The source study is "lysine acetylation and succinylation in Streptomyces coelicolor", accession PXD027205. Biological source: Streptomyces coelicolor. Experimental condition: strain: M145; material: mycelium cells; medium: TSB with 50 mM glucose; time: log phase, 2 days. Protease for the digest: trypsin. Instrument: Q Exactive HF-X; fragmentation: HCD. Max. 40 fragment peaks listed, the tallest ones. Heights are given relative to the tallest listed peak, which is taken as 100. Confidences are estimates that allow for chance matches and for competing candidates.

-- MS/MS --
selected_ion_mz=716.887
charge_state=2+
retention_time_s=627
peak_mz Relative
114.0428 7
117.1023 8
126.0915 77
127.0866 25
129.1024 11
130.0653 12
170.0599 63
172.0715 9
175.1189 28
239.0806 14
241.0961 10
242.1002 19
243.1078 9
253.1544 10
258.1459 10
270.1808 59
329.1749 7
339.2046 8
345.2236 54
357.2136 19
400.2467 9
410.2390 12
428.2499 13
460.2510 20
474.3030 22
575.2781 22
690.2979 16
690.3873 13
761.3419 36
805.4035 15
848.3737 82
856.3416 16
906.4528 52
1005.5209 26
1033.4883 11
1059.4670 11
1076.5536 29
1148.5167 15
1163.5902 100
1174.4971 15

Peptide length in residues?
It has 13 residues.

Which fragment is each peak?
y1 +R (175.1189) | y4 +TVV (474.3030) | y7 +DTD (805.4035) | y8 +T (906.4528) | y9 +V (1005.5209) | y10 +A (1076.5536) | y11 +S (1163.5902) | b2 +VK(ac) (270.1808) | b3 +S (357.2136) | b4 +A (428.2499) | b2-NH3 (253.1544) | b3-H2O (339.2046) | b4-H2O (410.2390) | K(ac)S internal (258.1459) | Imm-K(ac)-NH3 (126.0915)

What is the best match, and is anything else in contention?
VK(ac)SAVTDTDTVVR
Certainty: secure, 99%